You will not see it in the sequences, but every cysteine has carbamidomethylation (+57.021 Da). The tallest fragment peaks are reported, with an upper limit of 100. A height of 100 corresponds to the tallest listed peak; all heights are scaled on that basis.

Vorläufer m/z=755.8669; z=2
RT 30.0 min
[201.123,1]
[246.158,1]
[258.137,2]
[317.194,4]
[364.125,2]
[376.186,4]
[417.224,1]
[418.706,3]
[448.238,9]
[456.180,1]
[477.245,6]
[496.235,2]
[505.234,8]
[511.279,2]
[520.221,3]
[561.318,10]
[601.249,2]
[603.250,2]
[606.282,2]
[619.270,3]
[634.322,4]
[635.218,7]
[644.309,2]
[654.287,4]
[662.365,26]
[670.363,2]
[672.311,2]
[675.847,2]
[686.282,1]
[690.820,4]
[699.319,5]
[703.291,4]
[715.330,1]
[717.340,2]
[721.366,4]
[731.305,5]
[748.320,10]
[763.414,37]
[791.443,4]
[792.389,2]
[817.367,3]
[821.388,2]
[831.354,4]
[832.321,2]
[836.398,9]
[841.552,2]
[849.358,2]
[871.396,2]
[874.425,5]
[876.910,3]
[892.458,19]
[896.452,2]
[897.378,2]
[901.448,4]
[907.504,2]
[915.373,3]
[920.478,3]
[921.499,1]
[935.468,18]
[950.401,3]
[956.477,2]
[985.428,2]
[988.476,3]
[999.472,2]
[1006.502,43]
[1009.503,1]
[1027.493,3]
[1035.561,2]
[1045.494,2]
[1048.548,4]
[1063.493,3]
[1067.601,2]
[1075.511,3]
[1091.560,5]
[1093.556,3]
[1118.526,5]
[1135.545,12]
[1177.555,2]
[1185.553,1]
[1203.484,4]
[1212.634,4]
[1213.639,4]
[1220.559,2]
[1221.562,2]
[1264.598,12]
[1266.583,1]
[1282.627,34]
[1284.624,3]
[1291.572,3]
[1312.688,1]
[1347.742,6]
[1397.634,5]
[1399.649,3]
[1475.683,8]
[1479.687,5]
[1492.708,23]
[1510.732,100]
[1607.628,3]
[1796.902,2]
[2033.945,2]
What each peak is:
mz,ion
246.158,y2 +AR
317.194,y3 +A
448.238,y4 +M
561.318,y5 +L
662.365,y6 +T
763.414,y7 +T
892.458,y8 +E
1006.502,y9 +N
1135.545,y10 +E
1282.627,y11 +F
1397.634,y12 +D
699.319,y12^2
376.186,b3 +IDF
505.234,b4 +E
619.270,b5 +N
748.320,b6 +E
849.358,b7 +T
950.401,b8 +T
1063.493,b9 +L
988.476,y9-18
1118.526,y10-17
1264.598,y11-18
690.820,y12-17^2
831.354,b7-18
832.321,b7-17
1045.494,b9-18
201.123,a2
1510.732,p
Top hit: IDFENETTLMAAR - 0.99
Chemical formula: C64H103N17O23S
Calculated mass: 1509.7133 Da
Mass error: +3.9 ppm
Intensity explained: 61%
Backbone bonds with an ion: 11 of 12
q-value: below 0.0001
Taxon: Phytophthora nicotianae
Precursor neutral mass: 1509.719 Da
Order not fixed by the main ion series: A12-R13

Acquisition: The sample was taken from Phytophthora nicotianae. Experimental condition: material: zoospore flagella membrane fraction; time: zoospore stage; medium: V8 liquid medium, then 2% water agar for 7 days, zoospores released in water; extract: membrane-enriched (Mem-PER), SDS-PAGE gel band in-gel tryptic digest. The proteins were cleaved with trypsin. Measurements were performed with timsTOF Pro as the instrument.